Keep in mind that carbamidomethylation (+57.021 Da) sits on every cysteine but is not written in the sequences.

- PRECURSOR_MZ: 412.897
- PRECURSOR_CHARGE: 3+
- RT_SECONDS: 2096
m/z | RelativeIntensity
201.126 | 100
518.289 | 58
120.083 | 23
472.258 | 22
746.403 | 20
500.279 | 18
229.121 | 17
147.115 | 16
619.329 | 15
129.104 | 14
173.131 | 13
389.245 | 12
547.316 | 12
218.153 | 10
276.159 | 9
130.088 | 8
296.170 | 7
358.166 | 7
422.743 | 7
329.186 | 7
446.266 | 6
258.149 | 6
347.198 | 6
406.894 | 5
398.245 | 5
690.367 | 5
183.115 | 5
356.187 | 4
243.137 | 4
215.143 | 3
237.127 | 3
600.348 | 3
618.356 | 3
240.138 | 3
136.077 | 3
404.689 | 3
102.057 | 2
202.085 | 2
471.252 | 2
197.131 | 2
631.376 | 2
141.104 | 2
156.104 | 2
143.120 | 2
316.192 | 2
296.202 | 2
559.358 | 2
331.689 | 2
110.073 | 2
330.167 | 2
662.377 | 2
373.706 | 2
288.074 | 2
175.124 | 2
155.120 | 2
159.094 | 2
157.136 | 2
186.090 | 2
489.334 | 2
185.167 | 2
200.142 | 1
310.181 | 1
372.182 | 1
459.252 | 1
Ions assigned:
- E immonium, 102.06
- F immonium, 120.08
- y1-H2O, 129.10
- y1-NH3, 130.09
- y1, 147.12
- y2-H2O, 200.14
- y2-NH3, 201.13
- y2, 218.15
- internal VE, 229.12
- y3-H2O, 329.19
- y3-NH3, 330.17
- y3, 347.20
- p-H2O+++, 406.89
- y4, 446.27
- b4, 472.26
- y5, 547.32
- y6-H2O, 600.35
- y6, 618.36
- b5, 619.33
- b6, 690.37
Sequence: LRSDFATVEAK
Estimated probability: 0.99
Formula: C54H89N15O18 | Backbone bonds with an ion: 7 of 10 | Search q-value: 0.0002 | Protein: Serine--tRNA ligase (serS, A0AAW9K892) | Species: Carnobacterium maltaromaticum | Stretches of unproven order: L1-D4

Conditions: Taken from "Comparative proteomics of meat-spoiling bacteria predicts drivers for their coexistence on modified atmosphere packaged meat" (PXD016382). Sample conditions: material: bacterial cells; medium: meat simulation medium; time: exponential growth phase. Proteins were cut into peptides with trypsin. Instrument: Q Exactive HF-X (fragmentation by HCD).